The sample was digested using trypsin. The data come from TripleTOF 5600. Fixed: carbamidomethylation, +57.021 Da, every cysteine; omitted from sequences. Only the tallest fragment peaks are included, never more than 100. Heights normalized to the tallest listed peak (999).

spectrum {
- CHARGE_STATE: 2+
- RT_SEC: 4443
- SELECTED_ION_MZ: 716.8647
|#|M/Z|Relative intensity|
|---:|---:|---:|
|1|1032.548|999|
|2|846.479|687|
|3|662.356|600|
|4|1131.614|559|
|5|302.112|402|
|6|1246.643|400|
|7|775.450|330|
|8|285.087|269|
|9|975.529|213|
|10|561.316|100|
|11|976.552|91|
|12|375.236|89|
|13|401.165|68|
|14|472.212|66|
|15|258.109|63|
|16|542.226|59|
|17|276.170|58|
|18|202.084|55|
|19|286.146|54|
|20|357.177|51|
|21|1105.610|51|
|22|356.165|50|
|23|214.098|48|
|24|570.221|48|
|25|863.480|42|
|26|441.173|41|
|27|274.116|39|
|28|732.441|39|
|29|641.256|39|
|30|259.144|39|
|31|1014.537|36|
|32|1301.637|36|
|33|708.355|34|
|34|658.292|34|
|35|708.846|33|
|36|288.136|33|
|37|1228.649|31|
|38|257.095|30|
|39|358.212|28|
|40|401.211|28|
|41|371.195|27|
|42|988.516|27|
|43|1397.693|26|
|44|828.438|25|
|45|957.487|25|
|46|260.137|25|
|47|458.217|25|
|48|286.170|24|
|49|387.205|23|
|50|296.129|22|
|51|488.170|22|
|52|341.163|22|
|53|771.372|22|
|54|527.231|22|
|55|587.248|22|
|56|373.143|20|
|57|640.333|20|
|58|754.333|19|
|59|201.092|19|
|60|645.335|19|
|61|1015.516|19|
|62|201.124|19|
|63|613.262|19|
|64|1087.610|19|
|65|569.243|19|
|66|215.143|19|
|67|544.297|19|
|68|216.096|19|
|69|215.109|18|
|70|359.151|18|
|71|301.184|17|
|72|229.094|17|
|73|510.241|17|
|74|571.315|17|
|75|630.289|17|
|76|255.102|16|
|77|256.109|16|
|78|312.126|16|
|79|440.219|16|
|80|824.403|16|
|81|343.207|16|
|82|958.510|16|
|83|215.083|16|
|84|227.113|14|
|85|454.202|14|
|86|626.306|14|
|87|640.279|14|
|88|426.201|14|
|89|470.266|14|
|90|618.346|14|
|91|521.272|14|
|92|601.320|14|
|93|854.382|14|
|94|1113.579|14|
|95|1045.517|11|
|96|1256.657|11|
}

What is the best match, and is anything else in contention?
#1 WDVGEAITWVTR | 0.99

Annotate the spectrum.
276.170 y2, 375.236 y3, 561.316 y4, 662.356 y5, 775.450 y6, 846.479 y7, 975.529 y8, 1032.548 y9, 1131.614 y10, 1246.643 y11, 302.112 b2, 587.248 b5, 658.292 b6, 771.372 b7, 259.144 y2-NH3, 358.212 y3-NH3, 544.297 y4-NH3, 645.335 y5-NH3, 958.510 y8-NH3, 1014.537 y9-H2O, 1015.516 y9-NH3, 1228.649 y11-H2O, 569.243 b5-H2O, 640.279 b6-H2O, 274.116 a2, 630.289 a6, 708.355 p-NH3 2+, 201.124 internal-VT, 258.109 internal-GEA, 288.136 internal-TW, 357.177 internal-VGEA, 371.195 internal-GEAI, 387.205 internal-TWV, 401.165 internal-DVGE

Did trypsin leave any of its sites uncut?
None were missed.

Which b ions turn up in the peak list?
b2, b5, b6 and b7.

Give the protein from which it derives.
Mitochondrial enolase superfamily member 1 (A0A8C7SIU0), residues 288 to 299 (not unique: other genes encoding it, 7).

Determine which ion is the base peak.
m/z 1032.548 = y9; the last 9 residues (GEAITWVTR), charge 1+.